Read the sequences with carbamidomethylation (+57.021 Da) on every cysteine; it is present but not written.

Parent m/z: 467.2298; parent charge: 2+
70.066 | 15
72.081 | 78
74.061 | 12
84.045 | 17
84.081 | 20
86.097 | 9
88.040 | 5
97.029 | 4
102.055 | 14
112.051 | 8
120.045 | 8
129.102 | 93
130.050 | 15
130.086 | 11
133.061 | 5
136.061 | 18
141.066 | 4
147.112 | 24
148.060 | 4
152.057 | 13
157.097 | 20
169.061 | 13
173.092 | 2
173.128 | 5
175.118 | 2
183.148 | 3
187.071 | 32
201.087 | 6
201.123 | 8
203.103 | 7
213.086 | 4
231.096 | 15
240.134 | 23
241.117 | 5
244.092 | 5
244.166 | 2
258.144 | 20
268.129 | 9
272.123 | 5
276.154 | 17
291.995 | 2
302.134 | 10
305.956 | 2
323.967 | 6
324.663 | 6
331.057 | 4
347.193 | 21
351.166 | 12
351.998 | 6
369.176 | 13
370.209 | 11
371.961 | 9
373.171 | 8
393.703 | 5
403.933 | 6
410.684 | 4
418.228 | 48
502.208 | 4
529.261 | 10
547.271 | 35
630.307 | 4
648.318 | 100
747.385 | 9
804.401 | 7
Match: Q[Deamidated]GVTEAAEK
Certainty: almost certain, 99%
Calculated mass: 932.4451 Da | Precursor mass error: -0.0 ppm | Explained intensity: 77% | Bond coverage: 8 of 8 | Observed mass: 932.445 Da | Order not shown by the fragments: none
Matched peaks: y1 +K = 147.112, y2 +E = 276.154, y3 +A = 347.193, y4 +A = 418.228, y5 +E = 547.271, y6 +T = 648.318, y6^2 = 324.663, y7 +V = 747.385, y8 +G = 804.401, b2 +Q[Deamidated]G = 187.071, y1-H2O = 129.102, y1-NH3 = 130.086, y5-H2O = 529.261, y6-H2O = 630.307, y8-H2O^2 = 393.703, b2-H2O = 169.061, b3-H2O = 268.129, b4-H2O = 369.176, a1 = 102.055, a3 = 258.144, int. GV = 157.097, int. EA-CO = 173.092, int. VT-CO = 173.128, int. EA = 201.087, int. VT = 201.123, int. TE-CO = 203.103, int. TE-H2O = 213.086, int. TE = 231.096, int. EAA = 272.123, int. TEA = 302.134, int. TEAA = 373.171, imm(V) = 72.081, imm(T) = 74.061, imm(E-H2O) = 84.045, imm(K-NH3) = 84.081

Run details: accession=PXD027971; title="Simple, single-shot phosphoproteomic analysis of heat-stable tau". Species in the dataset: Macaca mulatta and Rattus norvegicus. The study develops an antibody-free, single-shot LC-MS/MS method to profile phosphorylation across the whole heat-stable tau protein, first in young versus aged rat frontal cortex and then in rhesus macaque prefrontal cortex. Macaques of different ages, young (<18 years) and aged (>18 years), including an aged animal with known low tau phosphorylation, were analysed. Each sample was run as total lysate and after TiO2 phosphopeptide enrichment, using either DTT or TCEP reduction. Sample conditions: material: dorsolateral prefrontal cortex; time: 19.5 years of age; age group: aged, low tau phosphorylation; extract: heat-stable fraction, TiO2 phosphopeptide enrichment. Digestion protease: trypsin. MS instrument: Q Exactive.